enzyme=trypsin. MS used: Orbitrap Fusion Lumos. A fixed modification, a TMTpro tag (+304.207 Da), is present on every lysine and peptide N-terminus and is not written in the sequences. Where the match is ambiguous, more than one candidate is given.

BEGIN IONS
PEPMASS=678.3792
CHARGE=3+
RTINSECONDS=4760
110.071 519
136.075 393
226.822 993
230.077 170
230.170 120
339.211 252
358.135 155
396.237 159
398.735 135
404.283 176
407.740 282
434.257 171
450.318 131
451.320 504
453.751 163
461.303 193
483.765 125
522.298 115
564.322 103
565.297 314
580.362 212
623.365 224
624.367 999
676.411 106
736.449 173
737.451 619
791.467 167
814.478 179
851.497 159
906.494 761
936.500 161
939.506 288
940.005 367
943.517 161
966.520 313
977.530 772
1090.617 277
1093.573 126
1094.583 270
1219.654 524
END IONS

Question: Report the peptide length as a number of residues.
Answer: Residue count: 12.

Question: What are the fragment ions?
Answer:
  110.071 Imm-H
  339.211 y3^2+
  398.735 y4-H2O^2+
  407.740 y4^2+
  434.257 b1
  451.320 y1
  564.322 y7^2+
  565.297 b2
  580.362 y2
  791.467 b4
  814.478 y4
  906.494 b5
  943.517 y5
  977.530 b6
  1090.617 b7
  1219.654 b8

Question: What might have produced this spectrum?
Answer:
* EMLLDAIEHPEK (0.99)

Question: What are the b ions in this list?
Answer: b1, b2, b4, b5, b6, b7 and b8.